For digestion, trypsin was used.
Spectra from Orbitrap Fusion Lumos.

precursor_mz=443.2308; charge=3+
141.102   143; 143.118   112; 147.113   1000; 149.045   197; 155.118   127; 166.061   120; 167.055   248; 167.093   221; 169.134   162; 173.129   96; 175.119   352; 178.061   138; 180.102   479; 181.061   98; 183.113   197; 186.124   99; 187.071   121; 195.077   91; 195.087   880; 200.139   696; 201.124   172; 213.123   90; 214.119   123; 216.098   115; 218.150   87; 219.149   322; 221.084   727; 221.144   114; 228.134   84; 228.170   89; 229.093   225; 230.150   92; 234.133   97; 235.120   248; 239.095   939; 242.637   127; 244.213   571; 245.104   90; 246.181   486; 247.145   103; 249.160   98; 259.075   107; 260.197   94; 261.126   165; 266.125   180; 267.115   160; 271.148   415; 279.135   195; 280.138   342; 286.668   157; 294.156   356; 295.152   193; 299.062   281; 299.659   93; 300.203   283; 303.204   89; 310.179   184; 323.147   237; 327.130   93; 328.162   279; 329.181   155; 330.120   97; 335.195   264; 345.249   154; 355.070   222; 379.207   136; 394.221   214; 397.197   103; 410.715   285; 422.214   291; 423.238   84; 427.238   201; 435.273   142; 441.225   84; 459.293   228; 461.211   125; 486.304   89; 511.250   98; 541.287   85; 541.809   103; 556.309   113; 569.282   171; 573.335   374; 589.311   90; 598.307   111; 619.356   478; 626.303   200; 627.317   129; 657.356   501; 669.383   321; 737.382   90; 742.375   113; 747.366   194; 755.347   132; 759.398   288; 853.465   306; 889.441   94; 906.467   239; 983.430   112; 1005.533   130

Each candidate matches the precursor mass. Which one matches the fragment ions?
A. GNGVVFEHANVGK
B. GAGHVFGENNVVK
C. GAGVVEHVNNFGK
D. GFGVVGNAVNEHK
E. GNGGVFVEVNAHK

Choose B, GAGHVFGENNVVK. b and y ions with a match: 5 for A, 16 for B, 1 for C, 1 for D and 2 for E.

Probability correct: 99%
Marked peaks: [(147.11, "y1"), (246.18, "y2"), (573.34, "y5"), (294.16, "internal-GHV"), (422.21, "b5"), (759.40, "y7"), (328.16, "internal-NNV"), (906.47, "y8"), (323.15, "b4"), (459.29, "y4"), (394.22, "a5"), (626.30, "b7"), (295.15, "a4"), (266.13, "internal-AGH"), (569.28, "b6"), (345.25, "y3"), (755.35, "b8"), (1005.53, "y9"), (627.32, "y12-NH3²⁺"), (742.38, "y7-NH3"), (556.31, "y5-NH3"), (983.43, "b10"), (598.31, "a7"), (173.13, "y3²⁺"), (889.44, "y8-NH3"), (230.15, "y4²⁺"), (228.17, "y2-H2O"), (541.29, "a6"), (441.23, "internal-GHVF")]